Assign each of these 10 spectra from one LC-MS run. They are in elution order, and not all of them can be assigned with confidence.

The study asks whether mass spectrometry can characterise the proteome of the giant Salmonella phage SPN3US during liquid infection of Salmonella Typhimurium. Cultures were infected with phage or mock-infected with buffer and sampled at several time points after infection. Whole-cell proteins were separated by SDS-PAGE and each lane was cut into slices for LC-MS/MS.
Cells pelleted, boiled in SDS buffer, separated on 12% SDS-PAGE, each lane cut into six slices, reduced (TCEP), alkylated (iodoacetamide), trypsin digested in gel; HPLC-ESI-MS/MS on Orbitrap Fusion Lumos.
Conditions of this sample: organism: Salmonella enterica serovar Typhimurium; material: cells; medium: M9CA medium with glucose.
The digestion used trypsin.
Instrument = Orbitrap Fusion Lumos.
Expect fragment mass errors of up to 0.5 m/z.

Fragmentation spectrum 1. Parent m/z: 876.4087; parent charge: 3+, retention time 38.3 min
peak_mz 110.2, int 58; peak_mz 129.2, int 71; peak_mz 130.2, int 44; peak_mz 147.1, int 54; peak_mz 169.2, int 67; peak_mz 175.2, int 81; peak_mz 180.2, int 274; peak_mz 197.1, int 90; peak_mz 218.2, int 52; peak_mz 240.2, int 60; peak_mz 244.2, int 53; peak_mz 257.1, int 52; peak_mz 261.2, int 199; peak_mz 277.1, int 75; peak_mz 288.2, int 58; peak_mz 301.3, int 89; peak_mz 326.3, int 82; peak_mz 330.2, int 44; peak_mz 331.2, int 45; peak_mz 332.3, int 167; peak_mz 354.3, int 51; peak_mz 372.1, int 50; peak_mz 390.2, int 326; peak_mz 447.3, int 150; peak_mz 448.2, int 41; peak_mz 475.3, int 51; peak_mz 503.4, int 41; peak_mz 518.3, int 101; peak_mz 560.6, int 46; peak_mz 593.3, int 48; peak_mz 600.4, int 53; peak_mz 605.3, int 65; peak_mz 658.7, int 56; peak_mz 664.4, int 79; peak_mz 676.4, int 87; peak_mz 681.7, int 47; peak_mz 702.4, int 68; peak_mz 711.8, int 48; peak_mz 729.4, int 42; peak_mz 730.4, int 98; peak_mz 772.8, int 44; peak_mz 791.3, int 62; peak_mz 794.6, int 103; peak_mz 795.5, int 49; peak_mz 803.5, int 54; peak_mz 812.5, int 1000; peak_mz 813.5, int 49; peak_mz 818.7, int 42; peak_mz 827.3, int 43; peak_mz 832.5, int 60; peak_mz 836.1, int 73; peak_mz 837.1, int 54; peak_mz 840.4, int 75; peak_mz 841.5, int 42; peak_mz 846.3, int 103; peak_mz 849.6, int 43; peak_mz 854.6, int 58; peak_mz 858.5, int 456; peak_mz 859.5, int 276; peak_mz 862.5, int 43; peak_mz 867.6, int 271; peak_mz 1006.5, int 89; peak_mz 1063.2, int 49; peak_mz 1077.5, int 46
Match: LM[+15.9949]EIAQQQHAQQQAGSADASAN[+0.9840]NAK
Reliability: probable, 90%
Alternative assignments: LM[+15.9949]EIAQQQHAQQQAGSADASANN[+0.9840]AK [unlikely, 5%]
Modifications: oxidation on M2 and deamidation on N22 | Error: +0.0 ppm | Bonds covered: 15 of 24
Assigned peaks, taking the likeliest candidate: 110.2 immonium H; 129.2 y1-H2O; 147.1 y1; 218.2 y2; 261.2 b2; 332.3 y3; 372.1 b3-H2O; 390.2 b3; 447.3 y4; 448.2 y4 iso1; 503.4 b4; 518.3 y5; 605.3 y6; 676.4 y7; 702.4 b6; 711.8 b12++; 791.3 y8; 812.5 b7-H2O; 862.5 y9; 1006.5 y11; 1063.2 y21++

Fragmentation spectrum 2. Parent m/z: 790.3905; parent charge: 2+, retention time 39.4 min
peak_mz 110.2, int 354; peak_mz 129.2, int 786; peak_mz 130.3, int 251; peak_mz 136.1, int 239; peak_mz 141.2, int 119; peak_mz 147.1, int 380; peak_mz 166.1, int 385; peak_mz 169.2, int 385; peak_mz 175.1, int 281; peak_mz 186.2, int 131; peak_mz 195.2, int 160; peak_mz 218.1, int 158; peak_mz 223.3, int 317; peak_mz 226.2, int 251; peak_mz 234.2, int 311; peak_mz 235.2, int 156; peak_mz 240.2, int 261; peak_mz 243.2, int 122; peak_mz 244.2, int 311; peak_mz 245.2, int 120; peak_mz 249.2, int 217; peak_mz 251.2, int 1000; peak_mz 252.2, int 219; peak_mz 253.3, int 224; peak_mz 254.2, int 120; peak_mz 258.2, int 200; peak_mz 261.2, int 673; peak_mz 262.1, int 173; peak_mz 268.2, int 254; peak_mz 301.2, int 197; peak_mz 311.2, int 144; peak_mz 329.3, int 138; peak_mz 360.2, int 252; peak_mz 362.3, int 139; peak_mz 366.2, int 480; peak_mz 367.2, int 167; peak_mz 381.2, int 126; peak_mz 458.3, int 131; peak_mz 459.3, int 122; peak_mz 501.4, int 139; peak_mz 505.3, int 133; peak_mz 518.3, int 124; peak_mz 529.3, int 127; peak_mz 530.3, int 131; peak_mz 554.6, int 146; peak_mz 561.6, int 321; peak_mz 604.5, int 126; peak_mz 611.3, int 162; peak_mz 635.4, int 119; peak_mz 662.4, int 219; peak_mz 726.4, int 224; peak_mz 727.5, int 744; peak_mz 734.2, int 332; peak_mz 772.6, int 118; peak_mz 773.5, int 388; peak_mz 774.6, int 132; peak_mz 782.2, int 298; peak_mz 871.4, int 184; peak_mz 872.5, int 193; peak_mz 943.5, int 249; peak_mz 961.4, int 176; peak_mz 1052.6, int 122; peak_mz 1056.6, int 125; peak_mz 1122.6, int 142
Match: LHDYYK[+57.0215]DEVVNK
Reliability: likely, 70%
Alternative assignments: none found
Assigned peaks: 110.2 immonium H; 129.2 y1-H2O; 136.1 immonium Y; 147.1 y1; 223.3 a2; 243.2 y2-H2O; 251.2 b2; 261.2 y2; 360.2 y3; 366.2 b3; 367.2 b3 iso1; 459.3 y4; 529.3 b4; 734.2 y11++

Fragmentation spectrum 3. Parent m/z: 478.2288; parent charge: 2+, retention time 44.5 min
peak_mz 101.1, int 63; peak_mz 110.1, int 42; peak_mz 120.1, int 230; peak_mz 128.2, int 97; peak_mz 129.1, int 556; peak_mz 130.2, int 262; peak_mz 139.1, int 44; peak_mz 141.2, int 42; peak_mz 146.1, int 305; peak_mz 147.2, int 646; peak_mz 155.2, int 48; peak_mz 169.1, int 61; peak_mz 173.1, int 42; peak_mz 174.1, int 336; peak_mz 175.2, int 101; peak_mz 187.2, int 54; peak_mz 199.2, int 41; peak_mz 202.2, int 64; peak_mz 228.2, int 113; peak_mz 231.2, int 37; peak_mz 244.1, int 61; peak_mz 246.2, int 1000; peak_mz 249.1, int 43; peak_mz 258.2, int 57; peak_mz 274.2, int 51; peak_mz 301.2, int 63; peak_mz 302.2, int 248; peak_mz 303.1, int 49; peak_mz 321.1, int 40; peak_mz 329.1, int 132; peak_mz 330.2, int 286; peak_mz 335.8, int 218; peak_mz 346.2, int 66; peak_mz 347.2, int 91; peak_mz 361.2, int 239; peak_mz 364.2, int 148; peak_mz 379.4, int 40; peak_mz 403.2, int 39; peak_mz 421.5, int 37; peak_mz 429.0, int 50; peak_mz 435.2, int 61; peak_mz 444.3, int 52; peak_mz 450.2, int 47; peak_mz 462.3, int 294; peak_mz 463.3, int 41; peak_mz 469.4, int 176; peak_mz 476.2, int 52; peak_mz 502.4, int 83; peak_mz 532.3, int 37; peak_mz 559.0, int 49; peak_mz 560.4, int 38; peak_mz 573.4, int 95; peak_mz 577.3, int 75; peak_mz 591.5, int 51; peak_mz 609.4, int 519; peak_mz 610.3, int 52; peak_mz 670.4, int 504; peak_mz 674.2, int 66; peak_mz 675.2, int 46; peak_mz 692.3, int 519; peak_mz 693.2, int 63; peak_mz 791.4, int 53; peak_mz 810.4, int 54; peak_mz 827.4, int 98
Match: QW[+31.9898]FTDVK
Reliability: probable, 90%
Alternative assignments: none found
Modifications: dioxidation on W2 | Error: -1.7 ppm | Bonds covered: 6 of 6
Assigned peaks: 101.1 a1; 120.1 immonium F; 129.1 y1-H2O; 147.2 y1; 228.2 y2-H2O; 246.2 y2; 329.1 b2-H2O; 330.2 b2-NH3; 347.2 b2; 361.2 y3; 444.3 y4-H2O; 462.3 y4; 463.3 y4 iso1; 469.4 precursor-H2O++; 476.2 b3-H2O; 577.3 b4-H2O; 609.4 y5; 610.3 y5 iso1; 692.3 b5-H2O; 791.4 b6-H2O; 810.4 y6-NH3; 827.4 y6

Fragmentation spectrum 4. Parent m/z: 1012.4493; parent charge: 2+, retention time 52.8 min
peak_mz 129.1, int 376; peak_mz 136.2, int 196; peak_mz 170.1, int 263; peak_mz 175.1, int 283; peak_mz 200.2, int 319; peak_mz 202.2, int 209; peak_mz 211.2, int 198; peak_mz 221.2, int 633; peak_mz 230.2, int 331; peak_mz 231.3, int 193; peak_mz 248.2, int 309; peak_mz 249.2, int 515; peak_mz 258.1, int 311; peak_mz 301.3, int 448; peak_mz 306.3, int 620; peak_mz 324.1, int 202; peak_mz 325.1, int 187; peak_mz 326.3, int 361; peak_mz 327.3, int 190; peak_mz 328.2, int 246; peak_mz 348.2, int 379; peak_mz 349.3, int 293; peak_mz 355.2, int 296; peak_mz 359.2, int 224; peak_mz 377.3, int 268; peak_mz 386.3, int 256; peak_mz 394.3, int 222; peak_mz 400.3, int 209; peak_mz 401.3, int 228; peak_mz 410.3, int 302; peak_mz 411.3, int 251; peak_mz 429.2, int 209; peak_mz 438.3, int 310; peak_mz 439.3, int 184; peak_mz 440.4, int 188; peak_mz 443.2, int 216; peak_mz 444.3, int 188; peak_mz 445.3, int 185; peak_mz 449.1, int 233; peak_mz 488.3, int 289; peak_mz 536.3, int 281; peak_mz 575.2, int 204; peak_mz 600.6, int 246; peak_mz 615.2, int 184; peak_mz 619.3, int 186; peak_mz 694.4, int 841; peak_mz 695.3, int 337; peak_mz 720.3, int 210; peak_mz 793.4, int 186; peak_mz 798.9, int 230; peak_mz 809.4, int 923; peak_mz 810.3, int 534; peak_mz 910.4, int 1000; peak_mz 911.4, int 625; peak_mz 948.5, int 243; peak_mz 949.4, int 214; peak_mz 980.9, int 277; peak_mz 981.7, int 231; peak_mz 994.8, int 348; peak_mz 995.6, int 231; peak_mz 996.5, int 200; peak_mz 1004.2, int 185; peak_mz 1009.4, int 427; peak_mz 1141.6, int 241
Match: TFGAEQSYMVTN[+0.9840]GTSTSNK
Reliability: probable, 85%
Alternative assignments: none found
Modifications: deamidation on N12 | Error: -0.0 ppm | Bonds covered: 10 of 18
Assigned peaks: 129.1 y1-H2O; 136.2 immonium Y; 221.2 a2; 249.2 b2; 306.3 b3; 348.2 y3; 359.2 b4-H2O; 377.3 b4; 449.1 y4; 488.3 b5-H2O; 536.3 y5; 619.3 y6-H2O; 694.4 y7; 695.3 y7 iso1; 809.4 y8; 810.3 y8 iso1; 910.4 y9; 911.4 y9 iso1; 1009.4 y10

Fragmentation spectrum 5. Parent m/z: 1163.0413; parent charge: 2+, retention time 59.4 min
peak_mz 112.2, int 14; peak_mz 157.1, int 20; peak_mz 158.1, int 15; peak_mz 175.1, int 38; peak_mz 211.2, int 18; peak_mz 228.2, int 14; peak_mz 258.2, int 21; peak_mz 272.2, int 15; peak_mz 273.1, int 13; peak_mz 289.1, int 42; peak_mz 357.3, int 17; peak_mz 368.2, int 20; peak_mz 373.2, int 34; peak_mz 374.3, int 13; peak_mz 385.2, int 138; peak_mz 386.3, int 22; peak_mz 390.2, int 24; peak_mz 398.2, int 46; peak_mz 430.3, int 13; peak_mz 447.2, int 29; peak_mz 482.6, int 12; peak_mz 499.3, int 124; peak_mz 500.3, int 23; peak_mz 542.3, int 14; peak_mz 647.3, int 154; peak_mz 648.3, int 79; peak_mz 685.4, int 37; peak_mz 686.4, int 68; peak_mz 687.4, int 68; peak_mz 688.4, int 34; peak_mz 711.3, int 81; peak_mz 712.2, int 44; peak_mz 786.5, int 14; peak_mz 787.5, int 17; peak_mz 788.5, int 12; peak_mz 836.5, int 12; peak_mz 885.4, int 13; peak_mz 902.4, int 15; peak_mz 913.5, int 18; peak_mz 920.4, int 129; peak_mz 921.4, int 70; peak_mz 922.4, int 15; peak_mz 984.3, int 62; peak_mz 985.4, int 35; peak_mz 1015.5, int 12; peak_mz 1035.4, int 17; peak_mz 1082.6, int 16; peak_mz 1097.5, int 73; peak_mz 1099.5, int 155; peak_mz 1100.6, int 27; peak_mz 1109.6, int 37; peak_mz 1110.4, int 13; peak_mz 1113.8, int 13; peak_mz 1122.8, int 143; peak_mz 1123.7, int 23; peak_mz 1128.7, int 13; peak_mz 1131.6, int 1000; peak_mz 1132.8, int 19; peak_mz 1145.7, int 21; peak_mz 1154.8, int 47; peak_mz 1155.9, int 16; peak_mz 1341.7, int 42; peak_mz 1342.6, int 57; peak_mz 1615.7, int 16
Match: RVEPW[+31.9898]NVTLVDTGDSSM[+15.9949]TGGR
Reliability: probable, 85%
Alternative assignments: none found
Modifications: dioxidation on W5 and oxidation on M17 | Error: -1.0 ppm | Bonds covered: 7 of 20
Assigned peaks: 175.1 y1; 289.1 y3; 368.2 b3-NH3; 373.2 y4-NH3; 385.2 b3; 386.3 b3 iso1; 390.2 y4; 647.3 y13-H2O++; 711.3 y7; 712.2 y7 iso1; 984.3 y10; 985.4 y10 iso1; 1099.5 y11; 1100.6 y11 iso1; 1109.6 b9-H2O; 1110.4 b9-H2O iso1; 1341.7 b11

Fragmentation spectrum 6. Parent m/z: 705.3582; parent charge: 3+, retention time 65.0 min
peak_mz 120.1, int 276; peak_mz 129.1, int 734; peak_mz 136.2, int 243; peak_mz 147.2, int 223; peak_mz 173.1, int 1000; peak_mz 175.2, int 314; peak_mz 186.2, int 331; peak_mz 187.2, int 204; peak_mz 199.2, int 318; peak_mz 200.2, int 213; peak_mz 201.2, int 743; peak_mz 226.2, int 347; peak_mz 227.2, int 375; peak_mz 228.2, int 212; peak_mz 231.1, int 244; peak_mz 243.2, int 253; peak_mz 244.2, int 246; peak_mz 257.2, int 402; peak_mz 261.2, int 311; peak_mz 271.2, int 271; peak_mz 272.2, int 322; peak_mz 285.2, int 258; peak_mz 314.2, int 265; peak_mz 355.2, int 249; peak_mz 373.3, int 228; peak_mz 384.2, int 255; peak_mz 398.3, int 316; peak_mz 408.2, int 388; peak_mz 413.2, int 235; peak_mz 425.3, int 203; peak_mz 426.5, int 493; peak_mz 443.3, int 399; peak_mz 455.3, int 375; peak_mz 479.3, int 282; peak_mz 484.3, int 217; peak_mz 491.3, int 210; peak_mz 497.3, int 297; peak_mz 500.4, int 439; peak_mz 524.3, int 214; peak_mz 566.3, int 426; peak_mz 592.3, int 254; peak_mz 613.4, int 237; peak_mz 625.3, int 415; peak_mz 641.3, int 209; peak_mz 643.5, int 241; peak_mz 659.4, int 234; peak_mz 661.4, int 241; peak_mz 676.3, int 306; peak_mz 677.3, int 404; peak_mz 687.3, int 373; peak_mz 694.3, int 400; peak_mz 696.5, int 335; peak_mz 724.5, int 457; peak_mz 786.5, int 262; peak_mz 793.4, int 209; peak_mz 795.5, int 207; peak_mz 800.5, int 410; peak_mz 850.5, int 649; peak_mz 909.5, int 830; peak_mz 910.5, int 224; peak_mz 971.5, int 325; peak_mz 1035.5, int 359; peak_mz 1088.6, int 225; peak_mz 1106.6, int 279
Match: unassigned

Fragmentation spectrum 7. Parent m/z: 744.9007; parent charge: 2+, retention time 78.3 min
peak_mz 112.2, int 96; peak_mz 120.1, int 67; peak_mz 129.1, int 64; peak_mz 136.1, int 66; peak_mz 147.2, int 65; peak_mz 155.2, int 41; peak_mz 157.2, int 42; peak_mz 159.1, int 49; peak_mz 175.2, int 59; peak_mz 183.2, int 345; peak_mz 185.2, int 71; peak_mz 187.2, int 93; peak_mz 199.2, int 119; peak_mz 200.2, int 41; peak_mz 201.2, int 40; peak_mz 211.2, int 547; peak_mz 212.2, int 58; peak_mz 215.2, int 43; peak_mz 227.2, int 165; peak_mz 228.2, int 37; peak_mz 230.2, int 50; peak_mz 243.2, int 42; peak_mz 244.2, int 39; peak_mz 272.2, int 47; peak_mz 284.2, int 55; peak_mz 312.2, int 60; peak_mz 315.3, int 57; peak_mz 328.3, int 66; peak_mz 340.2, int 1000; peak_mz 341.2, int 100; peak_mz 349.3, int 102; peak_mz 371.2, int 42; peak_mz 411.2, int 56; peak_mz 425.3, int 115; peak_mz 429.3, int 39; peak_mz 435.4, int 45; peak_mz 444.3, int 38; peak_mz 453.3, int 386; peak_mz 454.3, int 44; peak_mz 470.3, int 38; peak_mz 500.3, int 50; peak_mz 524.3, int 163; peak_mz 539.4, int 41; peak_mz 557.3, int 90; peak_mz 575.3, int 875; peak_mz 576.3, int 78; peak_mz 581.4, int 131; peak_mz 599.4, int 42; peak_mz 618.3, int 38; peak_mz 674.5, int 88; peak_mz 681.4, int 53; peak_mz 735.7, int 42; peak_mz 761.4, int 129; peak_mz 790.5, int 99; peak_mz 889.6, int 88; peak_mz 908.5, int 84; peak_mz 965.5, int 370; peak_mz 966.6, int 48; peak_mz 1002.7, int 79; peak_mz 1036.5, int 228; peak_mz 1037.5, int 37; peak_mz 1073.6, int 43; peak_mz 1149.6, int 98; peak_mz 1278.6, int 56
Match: [+26.0157]-IAELAGFSVPETTK
Reliability: probable, 90%
Alternative assignments: none found
Modifications: an acetaldehyde adduct on the N-terminus | Error: -0.2 ppm | Bonds covered: 10 of 13
Assigned peaks: 112.2 a1; 120.1 immonium F; 129.1 y1-H2O; 147.2 y1; 183.2 a2; 211.2 b2; 230.2 y2-H2O; 312.2 a3; 340.2 b3; 349.3 y3; 425.3 a4; 435.4 b4-H2O; 453.3 b4; 454.3 b4 iso1; 524.3 b5; 557.3 y5-H2O; 575.3 y5; 576.3 y5 iso1; 581.4 b6; 674.5 y6; 761.4 y7; 908.5 y8; 965.5 y9; 966.6 y9 iso1; 1036.5 y10; 1037.5 y10 iso1; 1149.6 y11; 1278.6 y12

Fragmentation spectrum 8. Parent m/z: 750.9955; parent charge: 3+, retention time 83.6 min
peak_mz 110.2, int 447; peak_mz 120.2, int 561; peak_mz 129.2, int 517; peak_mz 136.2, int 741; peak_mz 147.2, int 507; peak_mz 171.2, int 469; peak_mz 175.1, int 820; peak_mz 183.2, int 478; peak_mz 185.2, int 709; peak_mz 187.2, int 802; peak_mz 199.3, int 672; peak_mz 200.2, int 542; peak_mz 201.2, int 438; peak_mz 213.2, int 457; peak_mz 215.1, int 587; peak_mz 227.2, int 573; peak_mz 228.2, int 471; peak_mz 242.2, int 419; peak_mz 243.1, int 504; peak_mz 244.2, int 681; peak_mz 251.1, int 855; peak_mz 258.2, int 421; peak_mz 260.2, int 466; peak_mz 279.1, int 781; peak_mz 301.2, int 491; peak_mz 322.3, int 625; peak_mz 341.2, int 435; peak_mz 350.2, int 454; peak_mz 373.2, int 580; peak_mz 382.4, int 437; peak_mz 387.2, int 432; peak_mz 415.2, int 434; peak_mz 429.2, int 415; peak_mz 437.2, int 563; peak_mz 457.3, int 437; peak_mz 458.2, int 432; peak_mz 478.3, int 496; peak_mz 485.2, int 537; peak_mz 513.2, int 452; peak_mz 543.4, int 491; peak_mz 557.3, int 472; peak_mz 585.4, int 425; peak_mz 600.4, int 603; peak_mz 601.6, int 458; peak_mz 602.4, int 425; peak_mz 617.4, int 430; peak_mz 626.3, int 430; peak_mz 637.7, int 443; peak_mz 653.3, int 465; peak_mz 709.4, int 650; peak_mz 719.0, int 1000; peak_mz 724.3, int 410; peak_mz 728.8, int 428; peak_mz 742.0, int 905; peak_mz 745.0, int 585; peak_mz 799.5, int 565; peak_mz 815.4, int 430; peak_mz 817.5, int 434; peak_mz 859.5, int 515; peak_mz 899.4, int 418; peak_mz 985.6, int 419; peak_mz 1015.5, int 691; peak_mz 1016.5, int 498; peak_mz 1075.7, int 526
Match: DYAAAQTIEIGM[+15.9949]ADMSEDFR via the M+1 peak
Reliability: possible, 55%
Alternative assignments: DYAAAQTIEIGMADM[+15.9949]SEDFR via the M+1 peak [unlikely, 15%]
Assigned peaks, taking the likeliest candidate: 120.2 immonium F; 136.2 immonium Y; 175.1 y1; 251.1 a2; 279.1 b2; 322.3 y2; 350.2 b3; 437.2 y3; 653.3 y5; 745.0 precursor-H2O+++; 799.5 b15++; 899.4 y7

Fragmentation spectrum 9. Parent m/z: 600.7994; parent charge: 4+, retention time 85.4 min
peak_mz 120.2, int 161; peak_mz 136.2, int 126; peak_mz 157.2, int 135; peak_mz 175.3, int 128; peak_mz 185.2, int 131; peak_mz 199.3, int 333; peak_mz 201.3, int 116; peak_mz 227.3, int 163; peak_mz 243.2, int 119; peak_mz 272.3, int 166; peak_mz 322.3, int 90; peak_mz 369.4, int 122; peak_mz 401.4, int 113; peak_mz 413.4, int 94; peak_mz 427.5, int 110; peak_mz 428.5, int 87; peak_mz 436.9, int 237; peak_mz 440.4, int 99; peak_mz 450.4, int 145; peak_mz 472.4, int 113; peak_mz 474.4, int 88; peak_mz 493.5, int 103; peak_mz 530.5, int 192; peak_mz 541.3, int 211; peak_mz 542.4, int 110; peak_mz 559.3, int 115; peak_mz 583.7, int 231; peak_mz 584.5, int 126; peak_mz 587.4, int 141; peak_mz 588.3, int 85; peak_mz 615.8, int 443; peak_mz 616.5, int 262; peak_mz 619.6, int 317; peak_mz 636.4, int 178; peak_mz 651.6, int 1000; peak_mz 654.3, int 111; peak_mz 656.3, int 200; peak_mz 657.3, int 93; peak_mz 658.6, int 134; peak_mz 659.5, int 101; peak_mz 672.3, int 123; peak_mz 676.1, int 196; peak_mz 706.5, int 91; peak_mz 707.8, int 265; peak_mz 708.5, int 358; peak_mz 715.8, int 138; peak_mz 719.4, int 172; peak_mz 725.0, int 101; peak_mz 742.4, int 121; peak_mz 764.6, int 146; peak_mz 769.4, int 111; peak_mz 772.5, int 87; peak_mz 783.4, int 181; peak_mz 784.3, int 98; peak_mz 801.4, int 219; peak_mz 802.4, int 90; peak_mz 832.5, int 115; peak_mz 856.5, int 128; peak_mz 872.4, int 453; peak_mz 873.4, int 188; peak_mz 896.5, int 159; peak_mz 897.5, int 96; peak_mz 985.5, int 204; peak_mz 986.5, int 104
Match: GHNYSLEALLAGNYLM[+15.9949]ADKFR via the M+1 peak
Reliability: confident, 99%
Alternative assignments: none found
Modifications: oxidation on M16 | Bonds covered: 14 of 20
Assigned peaks: 120.2 immonium F; 136.2 immonium Y; 157.2 y1-H2O; 175.3 y1; 322.3 y2; 401.4 b7++; 436.9 b8++; 450.4 y3; 472.4 b4 or y12+++; 559.3 b5; 587.4 y9++; 615.8 y10++; 636.4 y5; 651.6 y11++; 654.3 b6-H2O; 672.3 b6; 707.8 y12++; 764.6 y13++; 783.4 y6; 801.4 b7; 802.4 b7 iso1; 872.4 b8; 873.4 b8 iso1; 896.5 y7; 897.5 y7 iso1; 985.5 b9; 986.5 b9 iso1

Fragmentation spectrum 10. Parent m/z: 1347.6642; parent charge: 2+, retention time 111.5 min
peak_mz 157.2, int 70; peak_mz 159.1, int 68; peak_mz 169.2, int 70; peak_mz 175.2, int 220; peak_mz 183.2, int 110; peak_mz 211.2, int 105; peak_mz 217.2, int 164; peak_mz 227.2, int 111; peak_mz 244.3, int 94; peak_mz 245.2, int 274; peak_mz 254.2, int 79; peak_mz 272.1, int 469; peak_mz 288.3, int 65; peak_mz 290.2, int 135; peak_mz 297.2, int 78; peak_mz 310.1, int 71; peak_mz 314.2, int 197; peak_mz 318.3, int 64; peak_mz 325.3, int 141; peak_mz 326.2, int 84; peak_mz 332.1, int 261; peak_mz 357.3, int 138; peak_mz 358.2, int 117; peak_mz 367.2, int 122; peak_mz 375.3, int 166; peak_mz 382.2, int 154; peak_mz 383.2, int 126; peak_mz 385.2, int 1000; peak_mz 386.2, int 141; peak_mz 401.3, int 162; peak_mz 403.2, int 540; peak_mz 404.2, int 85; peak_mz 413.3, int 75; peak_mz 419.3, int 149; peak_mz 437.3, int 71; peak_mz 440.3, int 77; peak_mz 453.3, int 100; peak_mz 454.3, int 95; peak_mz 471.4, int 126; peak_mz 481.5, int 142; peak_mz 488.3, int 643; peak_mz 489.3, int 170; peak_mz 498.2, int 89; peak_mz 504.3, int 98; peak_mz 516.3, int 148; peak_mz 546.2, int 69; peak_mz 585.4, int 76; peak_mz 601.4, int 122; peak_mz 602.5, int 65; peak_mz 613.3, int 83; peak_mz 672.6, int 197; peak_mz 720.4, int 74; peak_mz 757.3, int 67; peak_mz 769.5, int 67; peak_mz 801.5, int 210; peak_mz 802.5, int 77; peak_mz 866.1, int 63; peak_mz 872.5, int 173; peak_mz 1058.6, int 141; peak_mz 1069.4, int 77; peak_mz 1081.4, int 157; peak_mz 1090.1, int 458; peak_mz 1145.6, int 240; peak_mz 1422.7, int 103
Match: LMSAIPLNGVC[+57.0215]DS[+27.9949]YSWAEAISLLR
Reliability: likely, 75%
Alternative assignments: none found
Assigned peaks: 157.2 y1-H2O; 159.1 immonium W; 175.2 y1; 217.2 a2; 227.2 b2-H2O; 245.2 b2; 288.3 y2; 314.2 b3-H2O; 332.1 b3; 375.3 a4; 385.2 b4-H2O; 386.2 b4-H2O iso1; 401.3 y3; 403.2 b4; 404.2 b4 iso1; 471.4 y4-NH3; 488.3 y4; 489.3 y4 iso1; 498.2 b5-H2O; 516.3 b5; 585.4 a6; 601.4 y5; 613.3 b6; 672.6 y6; 801.5 y7; 802.5 y7 iso1; 872.5 y8; 1058.6 y9; 1090.1 y19++; 1145.6 y10